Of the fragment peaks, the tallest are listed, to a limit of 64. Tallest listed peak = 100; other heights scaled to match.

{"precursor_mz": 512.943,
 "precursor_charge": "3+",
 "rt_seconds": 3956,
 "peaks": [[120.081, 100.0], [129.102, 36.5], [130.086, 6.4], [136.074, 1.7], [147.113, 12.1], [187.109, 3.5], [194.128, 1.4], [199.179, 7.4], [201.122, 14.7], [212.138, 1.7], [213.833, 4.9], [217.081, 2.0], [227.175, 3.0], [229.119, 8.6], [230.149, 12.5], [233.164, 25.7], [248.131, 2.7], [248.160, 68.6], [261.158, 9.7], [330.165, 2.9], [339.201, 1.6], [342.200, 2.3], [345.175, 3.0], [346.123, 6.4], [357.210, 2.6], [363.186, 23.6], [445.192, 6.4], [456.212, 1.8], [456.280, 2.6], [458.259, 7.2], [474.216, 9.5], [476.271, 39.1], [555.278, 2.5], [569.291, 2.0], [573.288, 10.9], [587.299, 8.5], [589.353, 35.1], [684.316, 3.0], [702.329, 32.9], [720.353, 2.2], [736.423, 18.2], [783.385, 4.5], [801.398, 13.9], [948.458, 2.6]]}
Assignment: DLKTEDVFIIDTK, 0.99
PTMs: none
Chemical formula: C69H113N15O24
Bond coverage: 11 of 12
Species: Dreissena polymorpha
Peaks accounted for: imm F = 120.081, y1-H2O = 129.102, y1-NH3 = 130.086, y1 = 147.113, int. II-CO = 199.179, a2 = 201.122, int. DT = 217.081, int. II = 227.175, b2 = 229.119, y2-H2O = 230.149, int. FI-CO = 233.164, y2 = 248.160, int. FI = 261.158, int. IDT = 330.165, b3-H2O = 339.201, int. IID = 342.200, y3-H2O = 345.175, int. TED = 346.123, b3 = 357.210, y3 = 363.186, int. TEDV = 445.192, b4 = 458.259, int. KTED = 474.216, y4 = 476.271, b5-H2O = 569.291, b5 = 587.299, y5 = 589.353, b6-H2O = 684.316, b6 = 702.329, y6 = 736.423, b7-H2O = 783.385, b7 = 801.398, b8 = 948.458

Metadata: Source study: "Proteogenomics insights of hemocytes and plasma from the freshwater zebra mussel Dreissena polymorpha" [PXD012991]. In terms of species, the sample is from Dreissena polymorpha. For digestion, trypsin was used. Instrument used: Q Exactive.